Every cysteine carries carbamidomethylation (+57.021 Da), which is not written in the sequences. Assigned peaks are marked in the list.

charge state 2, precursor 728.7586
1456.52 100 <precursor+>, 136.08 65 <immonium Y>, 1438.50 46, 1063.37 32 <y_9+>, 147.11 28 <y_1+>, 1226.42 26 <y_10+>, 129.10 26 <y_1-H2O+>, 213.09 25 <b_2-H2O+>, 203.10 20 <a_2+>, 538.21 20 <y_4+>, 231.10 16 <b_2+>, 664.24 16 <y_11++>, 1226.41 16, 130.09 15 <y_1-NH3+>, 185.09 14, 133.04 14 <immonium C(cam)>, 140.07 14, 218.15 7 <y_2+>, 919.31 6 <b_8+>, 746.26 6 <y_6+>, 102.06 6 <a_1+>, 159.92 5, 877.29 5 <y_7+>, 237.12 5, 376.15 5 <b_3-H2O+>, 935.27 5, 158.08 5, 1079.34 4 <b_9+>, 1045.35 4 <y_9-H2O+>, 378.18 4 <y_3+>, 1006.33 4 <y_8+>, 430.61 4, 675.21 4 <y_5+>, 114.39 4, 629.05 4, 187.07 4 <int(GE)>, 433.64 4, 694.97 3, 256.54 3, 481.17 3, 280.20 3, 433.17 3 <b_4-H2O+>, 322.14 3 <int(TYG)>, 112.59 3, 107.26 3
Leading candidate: ETYGEMADCCAK with a sodium ion in place of a proton (+21.982 Da) (unlocalised) - probable
Organism: Homo sapiens
Observed mass: 1455.503 Da

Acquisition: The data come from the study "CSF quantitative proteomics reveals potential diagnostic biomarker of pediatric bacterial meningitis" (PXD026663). Sample from Homo sapiens. Label-free proteomics of cerebrospinal fluid from children with bacterial meningitis, viral meningitis and non-infected hospital controls. The aim is to find proteins that distinguish bacterial meningitis from the other groups as diagnostic biomarkers. Experimental condition: material: cerebrospinal fluid. The proteins had been digested by trypsin. Which instrument? Q Exactive. Multiply charged fragments may be listed at their singly charged m/z, since the data were charge-deconvoluted.